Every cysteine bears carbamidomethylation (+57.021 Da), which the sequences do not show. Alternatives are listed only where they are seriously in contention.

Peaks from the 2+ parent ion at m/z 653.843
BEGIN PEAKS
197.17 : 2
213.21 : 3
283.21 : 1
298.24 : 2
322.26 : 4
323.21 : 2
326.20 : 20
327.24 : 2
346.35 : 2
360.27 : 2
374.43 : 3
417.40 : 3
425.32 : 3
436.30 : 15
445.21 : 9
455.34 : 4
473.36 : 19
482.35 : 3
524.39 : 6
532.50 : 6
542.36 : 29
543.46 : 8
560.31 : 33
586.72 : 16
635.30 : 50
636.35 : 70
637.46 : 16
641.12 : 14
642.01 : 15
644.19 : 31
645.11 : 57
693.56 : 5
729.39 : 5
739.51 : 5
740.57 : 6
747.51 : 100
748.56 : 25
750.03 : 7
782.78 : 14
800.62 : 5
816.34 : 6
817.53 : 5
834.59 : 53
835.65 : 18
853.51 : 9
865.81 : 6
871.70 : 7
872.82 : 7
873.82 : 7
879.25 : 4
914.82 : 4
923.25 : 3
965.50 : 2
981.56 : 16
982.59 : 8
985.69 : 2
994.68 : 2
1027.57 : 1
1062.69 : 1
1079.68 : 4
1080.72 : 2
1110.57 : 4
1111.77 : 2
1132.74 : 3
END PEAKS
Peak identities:
747.51 y(6)
645.11 precursor-H2O++
834.59 y(7)
560.31 b(5)
542.36 b(5)-H2O
748.56 y(6) isotope
326.20 b(3)
473.36 b(4)
835.65 y(7) isotope
981.56 y(8)
436.30 y(3)
853.51 b(8)-H2O
445.21 a(4)
982.59 y(8) isotope
543.46 b(5)-H2O isotope
740.57 b(7)-H2O
729.39 y(6)-H2O
455.34 b(4)-H2O
322.26 y(2)
1110.57 y(9)
1132.74 b(10)
374.43 y(6)++
985.69 b(9)
1111.77 y(9) isotope
298.24 a(3)
197.17 b(2)
Peptide: [Delta:H(2)C(2)]-LGEFSPTINFR [0.85]
Modified residues: an acetaldehyde adduct on the N-terminus
Calculated mass: 1305.6717 Da
Matched intensity: 57%
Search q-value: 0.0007
From protein: Small ribosomal subunit protein uS19c (rps19, P56808)
Protein positions: 71-81
Taxon: Arabidopsis thaliana
Precursor neutral mass: 1305.671 Da
Residues the ladder does not order: L1-G2, P6-I8

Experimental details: Organism of origin: Arabidopsis thaliana. For digestion, trypsin was used. The mass spectrometer used for acquisition was LTQ Orbitrap Velos. Low-resolution MS/MS; allow 0.5 m/z on fragment masses.